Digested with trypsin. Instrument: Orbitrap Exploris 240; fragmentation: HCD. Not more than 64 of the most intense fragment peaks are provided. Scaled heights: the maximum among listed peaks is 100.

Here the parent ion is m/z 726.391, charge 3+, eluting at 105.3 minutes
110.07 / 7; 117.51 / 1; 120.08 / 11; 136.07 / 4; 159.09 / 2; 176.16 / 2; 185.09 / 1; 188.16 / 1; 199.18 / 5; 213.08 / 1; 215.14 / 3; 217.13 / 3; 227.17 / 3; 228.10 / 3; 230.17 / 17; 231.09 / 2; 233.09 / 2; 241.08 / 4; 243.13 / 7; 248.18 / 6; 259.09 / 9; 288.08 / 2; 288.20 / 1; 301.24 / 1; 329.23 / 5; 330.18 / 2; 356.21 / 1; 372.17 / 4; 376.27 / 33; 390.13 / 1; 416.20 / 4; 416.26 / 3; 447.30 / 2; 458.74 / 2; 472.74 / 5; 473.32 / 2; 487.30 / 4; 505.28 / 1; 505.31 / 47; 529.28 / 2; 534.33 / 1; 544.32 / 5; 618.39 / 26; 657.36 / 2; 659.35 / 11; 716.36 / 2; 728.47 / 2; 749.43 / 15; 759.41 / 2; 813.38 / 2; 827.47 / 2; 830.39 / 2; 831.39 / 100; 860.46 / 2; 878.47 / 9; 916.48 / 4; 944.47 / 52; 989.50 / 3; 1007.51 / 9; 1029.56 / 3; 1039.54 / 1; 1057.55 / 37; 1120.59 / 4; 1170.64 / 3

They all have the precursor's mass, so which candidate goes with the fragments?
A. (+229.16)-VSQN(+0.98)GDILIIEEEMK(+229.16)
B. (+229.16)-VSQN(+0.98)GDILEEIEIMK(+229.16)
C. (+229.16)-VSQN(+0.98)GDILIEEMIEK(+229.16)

(+229.16)-VSQN(+0.98)GDILIEEMIEK(+229.16), option C. Matched ions (b and y): 11 for A, 10 for B and 15 for C.

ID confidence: 99%
What each peak is:
199.18: int(IL-CO)
215.14: int(IE-CO)
227.17: int(IL)
230.17: whole tag
231.09: int(EE-CO)
241.08: int(EE-H2O)
243.13: int(IE)
259.09: int(EE)
288.08: int(N(+0.98)GD)
301.24: a1
329.23: b1
356.21: int(LIE)
372.17: int(IEE)
376.27: y1
390.13: int(EEM)
416.26: b2
487.30: y2-H2O
505.31: y2
544.32: b3
618.39: y3
659.35: b4
716.36: b5
749.43: y4
813.38: b6-H2O
831.39: b6
860.46: y5-H2O
878.47: y5
916.48: a7
944.47: b7
989.50: y6-H2O
1007.51: y6
1029.56: a8
1039.54: b8-H2O
1057.55: b8
1120.59: y7
1170.64: b9